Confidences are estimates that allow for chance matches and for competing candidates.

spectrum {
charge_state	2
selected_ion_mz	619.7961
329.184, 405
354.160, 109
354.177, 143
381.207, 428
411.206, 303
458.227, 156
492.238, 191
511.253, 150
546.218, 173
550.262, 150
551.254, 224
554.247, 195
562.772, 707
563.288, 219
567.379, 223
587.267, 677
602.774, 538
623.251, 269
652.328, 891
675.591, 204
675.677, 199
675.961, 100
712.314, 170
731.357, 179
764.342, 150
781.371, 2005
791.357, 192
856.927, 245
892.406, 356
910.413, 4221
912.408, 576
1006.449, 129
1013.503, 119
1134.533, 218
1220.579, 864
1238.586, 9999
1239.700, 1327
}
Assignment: NK(+86.04)EEAAEYAK
How sure: 90%
Could also be: none in contention
Formula: C53H83N13O21 | Mass error: -4.0 ppm | Intensity explained: 75% | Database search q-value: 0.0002 | From protein: Small ribosomal subunit protein eS6 (Rps6, P62754) | Measured neutral mass: 1237.578 Da | Stretches of unproven order: A5-E7, Y8-K10
Interpreted peaks: y3 (381.207), y6 (652.328), y7 (781.371), y8 (910.413), y9^2 (562.772), b2 (329.184), b3 (458.227), b4 (587.267), y4-H2O (492.238), y5-H2O (563.288), y7-NH3 (764.342), y8-H2O (892.406), b6-NH3 (712.314), precursor (1238.586)

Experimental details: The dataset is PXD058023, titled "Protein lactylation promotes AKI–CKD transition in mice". This one is from Mus musculus. Recorded for this sample: material: kidney. Digest: trypsin. The instrument in this experiment was timsTOF Pro. Peaks come from MaxQuant's processed lists, in which most multiply charged fragments are given as 1+.